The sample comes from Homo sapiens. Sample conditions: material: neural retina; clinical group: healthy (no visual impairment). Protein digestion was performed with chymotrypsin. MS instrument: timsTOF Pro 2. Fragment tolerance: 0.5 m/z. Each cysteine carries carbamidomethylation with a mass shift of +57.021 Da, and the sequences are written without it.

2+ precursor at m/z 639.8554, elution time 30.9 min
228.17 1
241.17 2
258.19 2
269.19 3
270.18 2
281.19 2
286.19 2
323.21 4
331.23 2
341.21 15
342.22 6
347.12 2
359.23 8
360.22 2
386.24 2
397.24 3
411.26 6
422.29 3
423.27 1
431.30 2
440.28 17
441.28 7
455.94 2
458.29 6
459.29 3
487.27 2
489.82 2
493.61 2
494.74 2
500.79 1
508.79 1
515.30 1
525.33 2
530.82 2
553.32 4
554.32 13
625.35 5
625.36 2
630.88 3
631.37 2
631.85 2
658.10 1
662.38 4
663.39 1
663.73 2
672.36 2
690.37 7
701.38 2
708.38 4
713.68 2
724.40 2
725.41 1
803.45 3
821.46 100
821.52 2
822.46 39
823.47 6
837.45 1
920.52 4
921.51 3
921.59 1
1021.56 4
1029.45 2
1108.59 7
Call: AVSTVPVADGLHL (0.99)
Formula: C57H95N15O18
Bonds covered: 8 of 12
Order taken from the database: A1-V2, D9-L11, H12-L13
Identified fragments:
228.17 1 ?
241.17 2 b3-NH3
258.19 2 ?
269.19 3 y2
270.18 2 ?
281.19 2 ?
286.19 2 ?
323.21 4 ?
331.23 2 ?
341.21 15 b4-H2O
342.22 6 ?
347.12 2 ?
359.23 8 b4
360.22 2 b4 13C
386.24 2 ?
397.24 3 ?
411.26 6 y8^2
422.29 3 y4-NH3
423.27 1 ?
431.30 2 ?
440.28 17 b5-H2O
441.28 7 ?
455.94 2 ?
458.29 6 b5
459.29 3 ?
487.27 2 ?
489.82 2 ?
493.61 2 ?
494.74 2 ?
500.79 1 ?
508.79 1 ?
515.30 1 ?
525.33 2 ?
530.82 2 ?
553.32 4 ?
554.32 13 y5
625.35 5 y6
625.36 2 ?
630.88 3 precursor-H2O^2
631.37 2 ?
631.85 2 ?
658.10 1 ?
662.38 4 ?
663.39 1 ?
663.73 2 ?
672.36 2 ?
690.37 7 ?
701.38 2 ?
708.38 4 b8-NH3
713.68 2 ?
724.40 2 y7
725.41 1 ?
803.45 3 y8-H2O
821.46 100 y8
821.52 2 ?
822.46 39 ?
823.47 6 ?
837.45 1 ?
920.52 4 y9
921.51 3 ?
921.59 1 ?
1021.56 4 y10
1029.45 2 ?
1108.59 7 y11